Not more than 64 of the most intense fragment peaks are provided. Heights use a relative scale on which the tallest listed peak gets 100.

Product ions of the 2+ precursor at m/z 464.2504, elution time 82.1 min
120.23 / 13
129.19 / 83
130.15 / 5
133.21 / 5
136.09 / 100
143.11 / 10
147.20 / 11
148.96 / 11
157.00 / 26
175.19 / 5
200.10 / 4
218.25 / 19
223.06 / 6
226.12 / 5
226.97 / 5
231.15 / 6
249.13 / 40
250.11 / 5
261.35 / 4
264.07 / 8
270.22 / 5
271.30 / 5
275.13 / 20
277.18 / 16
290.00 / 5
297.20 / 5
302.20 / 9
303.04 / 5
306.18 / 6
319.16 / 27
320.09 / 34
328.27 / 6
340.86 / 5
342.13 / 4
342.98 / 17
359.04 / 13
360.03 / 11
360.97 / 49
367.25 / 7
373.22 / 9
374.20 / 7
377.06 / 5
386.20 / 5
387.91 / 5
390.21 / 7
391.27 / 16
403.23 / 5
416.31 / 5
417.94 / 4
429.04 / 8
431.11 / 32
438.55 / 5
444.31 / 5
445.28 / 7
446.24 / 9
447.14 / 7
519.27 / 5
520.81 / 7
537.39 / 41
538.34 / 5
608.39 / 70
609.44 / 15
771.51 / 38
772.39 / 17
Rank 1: [Carbamyl]-LYAAFTAK
Chance of being right: 80%
Observed mass: 926.486 Da
Peak labels:
- imm(F), 120.23
- a_1, 129.19
- imm(Y), 136.09
- y_1, 147.20
- y_2, 218.25
- b_2-18 or y_3-17, 302.20
- y_3, 319.16
- b_2, 320.09
- b_3-18, 373.22
- b_3, 391.27
- b_4-18, 444.31
- y_5-18, 519.27
- y_5, 537.39
- y_5 iso1, 538.34
- y_6, 608.39
- y_7, 771.51
- y_7 iso1, 772.39

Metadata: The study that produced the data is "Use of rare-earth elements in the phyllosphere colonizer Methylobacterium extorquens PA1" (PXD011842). The sample originates from Methylorubrum extorquens PA1. Recorded for this sample: strain: PA1; material: bacterial cells. Proteolysis was carried out with trypsin. Acquisition: HCD on Orbitrap Fusion. Low-resolution MS/MS; allow 0.5 m/z on fragment masses.